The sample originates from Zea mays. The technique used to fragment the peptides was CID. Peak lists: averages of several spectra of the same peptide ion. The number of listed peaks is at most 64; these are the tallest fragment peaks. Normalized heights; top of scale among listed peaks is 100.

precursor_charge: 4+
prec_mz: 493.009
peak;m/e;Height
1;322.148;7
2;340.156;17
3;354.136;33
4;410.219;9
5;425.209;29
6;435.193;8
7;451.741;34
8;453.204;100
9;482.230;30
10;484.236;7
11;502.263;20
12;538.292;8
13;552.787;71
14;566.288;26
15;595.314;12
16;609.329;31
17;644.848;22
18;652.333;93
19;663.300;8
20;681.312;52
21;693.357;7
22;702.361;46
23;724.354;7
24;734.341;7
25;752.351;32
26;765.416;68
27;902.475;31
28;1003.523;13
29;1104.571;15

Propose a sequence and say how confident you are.
HTDVIDAITTHLGIGSYR [99%]

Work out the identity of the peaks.
ion	m/z
internal-TTH-18	322.148
internal-TTH	340.156
b3	354.136
y3	425.209
b4-18	435.193
y8^2	451.741
b4	453.204
y4	482.230
y9^2	502.263
a5	538.292
y10^2	552.787
b5	566.288
y5	595.314
y11^2	609.329
y12^2	644.848
y6	652.333
b6-18	663.300
b6	681.312
y13-18^2	693.357
y13^2	702.361
a7	724.354
b7-18	734.341
b7	752.351
y7	765.416
y8	902.475
y9	1003.523
y10	1104.571

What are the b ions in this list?
b3, b4, b5, b6 and b7.

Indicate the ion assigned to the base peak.
The peak at m/z 453.204 is assigned to b4, which represents the first 4 residues (HTDV), charge 1+.